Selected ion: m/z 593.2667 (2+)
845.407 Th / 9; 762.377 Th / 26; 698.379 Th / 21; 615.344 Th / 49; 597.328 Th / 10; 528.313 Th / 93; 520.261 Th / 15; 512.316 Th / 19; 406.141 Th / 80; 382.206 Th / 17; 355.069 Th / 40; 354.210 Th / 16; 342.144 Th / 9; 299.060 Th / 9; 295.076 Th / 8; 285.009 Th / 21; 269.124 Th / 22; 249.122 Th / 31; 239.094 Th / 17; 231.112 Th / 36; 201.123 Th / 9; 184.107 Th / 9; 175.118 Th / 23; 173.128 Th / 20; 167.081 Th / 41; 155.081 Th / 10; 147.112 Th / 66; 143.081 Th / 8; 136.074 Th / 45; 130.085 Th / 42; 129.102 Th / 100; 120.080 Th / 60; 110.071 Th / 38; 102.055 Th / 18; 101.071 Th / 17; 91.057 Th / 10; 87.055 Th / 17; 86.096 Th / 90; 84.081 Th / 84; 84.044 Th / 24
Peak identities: y1-H2O at 129.102 | y5 at 528.313 | imm. L/I at 86.096 | imm. K-NH3 at 84.081 | b3-H2O at 406.141 | y1 at 147.112 | imm. F at 120.080 | y6 at 615.344 | y1-NH3 at 130.085 | a2 at 249.122 | y7 at 762.377 | imm. E-H2O at 84.044 | internal-PGN at 269.124 | y7-CH4SO at 698.379 | a1 at 102.055 | internal-PGNI at 382.206 | imm. N at 87.055 | internal-PG at 155.081 | y6-H2O at 597.328 | internal-M[+15.9949]M[+15.9949] at 295.076
Sequences that fit:
1. EFM[+15.9949]M[+15.9949]SPGNIK: fairly high, 90%
Monoisotopic mass: 1184.5206 Da; Precursor error: -1.5 ppm; Matched intensity: 68%; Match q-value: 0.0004; Protein: ARRB (MEDL_37092, A0A8S3SZS6); Protein's organism: Mytilus edulis; Observed mass: 1184.519 Da; Stretches of unproven order: E1-M3, P6-I9

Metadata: In terms of species, the sample is from Mytilus edulis. Recorded for this sample: material: digestive gland mitochondria; extract: phosphoprotein enrichment; treatment: hypoxia-reoxygenation (10 min anoxia, 15 min reoxygenation). For digestion, trypsin was used. The mass spectrometer was Q Exactive.